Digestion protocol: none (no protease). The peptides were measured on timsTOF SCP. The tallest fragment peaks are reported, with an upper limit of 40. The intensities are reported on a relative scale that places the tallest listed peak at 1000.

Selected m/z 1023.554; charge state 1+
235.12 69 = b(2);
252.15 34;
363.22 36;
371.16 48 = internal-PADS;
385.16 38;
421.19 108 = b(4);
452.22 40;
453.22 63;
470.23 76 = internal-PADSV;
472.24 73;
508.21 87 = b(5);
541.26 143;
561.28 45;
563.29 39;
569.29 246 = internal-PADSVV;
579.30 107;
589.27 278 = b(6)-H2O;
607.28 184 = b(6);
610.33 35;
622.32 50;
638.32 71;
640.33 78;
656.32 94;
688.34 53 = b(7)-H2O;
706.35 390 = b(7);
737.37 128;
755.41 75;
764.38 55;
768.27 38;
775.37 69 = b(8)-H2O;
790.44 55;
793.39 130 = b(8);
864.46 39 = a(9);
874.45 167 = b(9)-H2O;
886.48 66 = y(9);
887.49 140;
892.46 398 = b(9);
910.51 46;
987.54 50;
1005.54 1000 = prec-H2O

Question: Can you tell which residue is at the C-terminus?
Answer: Leucine or isoleucine, L/I.

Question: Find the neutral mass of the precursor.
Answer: 1022.547 Da; that is (m/z − 1.00728) times 1.

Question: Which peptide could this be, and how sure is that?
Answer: HPADSVVSVL (prob. 0.99)

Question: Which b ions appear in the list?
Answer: b2, b4, b5, b6, b7, b8 and b9.

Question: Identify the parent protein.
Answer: Solute carrier family 25 member 3 (SLC25A3, Q00325), residues 282 to 291.

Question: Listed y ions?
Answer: y9.